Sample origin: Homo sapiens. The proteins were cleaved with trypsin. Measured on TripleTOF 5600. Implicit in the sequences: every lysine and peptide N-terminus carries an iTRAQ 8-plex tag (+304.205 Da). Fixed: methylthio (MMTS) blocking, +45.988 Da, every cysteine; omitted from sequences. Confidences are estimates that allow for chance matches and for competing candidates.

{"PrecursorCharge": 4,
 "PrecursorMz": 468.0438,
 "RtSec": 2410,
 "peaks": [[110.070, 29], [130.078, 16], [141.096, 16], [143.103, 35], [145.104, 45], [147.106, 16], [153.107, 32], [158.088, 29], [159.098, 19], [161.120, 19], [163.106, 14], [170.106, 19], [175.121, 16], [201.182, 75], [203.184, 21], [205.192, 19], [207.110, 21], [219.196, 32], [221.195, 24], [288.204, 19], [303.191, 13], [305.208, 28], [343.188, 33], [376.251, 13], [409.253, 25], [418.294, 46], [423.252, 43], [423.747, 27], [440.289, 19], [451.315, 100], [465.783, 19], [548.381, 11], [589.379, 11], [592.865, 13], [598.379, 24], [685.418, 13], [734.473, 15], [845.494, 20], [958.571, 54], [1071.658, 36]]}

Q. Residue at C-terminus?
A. Lysine, symbol K.

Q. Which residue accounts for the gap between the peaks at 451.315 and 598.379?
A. Peak-to-peak difference 147.064; matches phenylalanine (F), residue mass 147.068.

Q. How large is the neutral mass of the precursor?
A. Evaluating 4 × (m/z − 1.00728) gives 1868.146 Da.

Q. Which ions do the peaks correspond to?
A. [(451.315, "y1 +K"), (598.379, "y2 +F"), (685.418, "y3 +S"), (589.379, "b2 +QR"), (845.494, "b4 +QQ"), (423.252, "b4^2"), (958.571, "b5 +I"), (1071.658, "b6 +L"), (592.865, "b7^2 +L")]

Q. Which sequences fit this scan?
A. {"QRQQILLSFK": "almost certain, 99%"}

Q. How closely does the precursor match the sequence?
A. Calc. m/z 468.0437, error +0.2 ppm.

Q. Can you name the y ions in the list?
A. y1, y2 and y3.